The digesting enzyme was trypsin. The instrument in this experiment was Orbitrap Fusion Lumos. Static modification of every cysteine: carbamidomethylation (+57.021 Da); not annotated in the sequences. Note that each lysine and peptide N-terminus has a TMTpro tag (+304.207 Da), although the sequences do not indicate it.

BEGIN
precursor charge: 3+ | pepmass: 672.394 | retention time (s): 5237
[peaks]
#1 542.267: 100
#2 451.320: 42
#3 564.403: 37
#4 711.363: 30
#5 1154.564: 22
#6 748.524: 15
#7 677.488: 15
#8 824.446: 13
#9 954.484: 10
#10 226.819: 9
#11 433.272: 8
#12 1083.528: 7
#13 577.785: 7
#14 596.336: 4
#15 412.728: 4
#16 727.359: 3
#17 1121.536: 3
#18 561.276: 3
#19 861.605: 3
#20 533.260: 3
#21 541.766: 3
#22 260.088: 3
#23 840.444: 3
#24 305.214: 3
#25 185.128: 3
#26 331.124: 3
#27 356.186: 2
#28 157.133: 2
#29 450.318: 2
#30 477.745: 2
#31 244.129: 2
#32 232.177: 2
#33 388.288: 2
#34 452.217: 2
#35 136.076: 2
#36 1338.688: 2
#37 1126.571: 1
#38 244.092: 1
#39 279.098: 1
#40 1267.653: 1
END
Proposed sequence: QYDINEAISLLK (0.99)
Elemental formula: C79[13C]14H153N17[15N]4O27 | Theoretical neutral mass: 2014.1596 Da | Explained intensity: 44%
Peak assignments:
136.08 → immonium Y
157.13 → int(AI-CO)
185.13 → int(AI)
244.09 → int(NE)
279.10 → int(YD)
305.21 → whole tag
433.27 → b1
451.32 → y1
564.40 → y2
596.34 → b2
677.49 → y3
711.36 → b3
824.45 → b4
1121.54 → b7-NH3
1338.69 → b9